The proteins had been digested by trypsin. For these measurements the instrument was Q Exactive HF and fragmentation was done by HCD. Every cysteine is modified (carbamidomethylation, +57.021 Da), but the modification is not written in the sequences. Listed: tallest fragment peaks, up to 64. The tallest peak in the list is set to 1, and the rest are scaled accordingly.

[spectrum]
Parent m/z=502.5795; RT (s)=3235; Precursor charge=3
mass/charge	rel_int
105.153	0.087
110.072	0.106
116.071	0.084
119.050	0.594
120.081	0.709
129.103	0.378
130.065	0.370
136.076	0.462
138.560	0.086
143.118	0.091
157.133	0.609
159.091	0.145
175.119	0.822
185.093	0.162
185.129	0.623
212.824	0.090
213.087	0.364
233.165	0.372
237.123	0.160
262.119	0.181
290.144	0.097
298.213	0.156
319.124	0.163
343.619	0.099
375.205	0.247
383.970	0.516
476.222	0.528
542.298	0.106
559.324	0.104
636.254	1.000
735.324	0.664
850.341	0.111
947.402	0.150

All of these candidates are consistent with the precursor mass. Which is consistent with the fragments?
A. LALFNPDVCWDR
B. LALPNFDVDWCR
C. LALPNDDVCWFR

Answer: A, LALFNPDVCWDR. Matches (b and y ions) = 10 for A, 6 for B and 3 for C.

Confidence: 99%
Matched peaks:
| m/z | ion |
|---|---|
| 636.254 | y4 |
| 175.119 | y1 |
| 120.081 | imm F |
| 735.324 | y5 |
| 185.129 | b2 |
| 157.133 | a2 |
| 476.222 | y3 |
| 213.087 | int PD |
| 375.205 | int LFN |
| 262.119 | int FN |
| 185.093 | int PD-CO |
| 298.213 | b3 |
| 947.402 | y7 |
| 159.091 | imm W |
| 850.341 | y6 |
| 542.298 | b5-NH3 |
| 559.324 | b5 |
| 290.144 | y2 |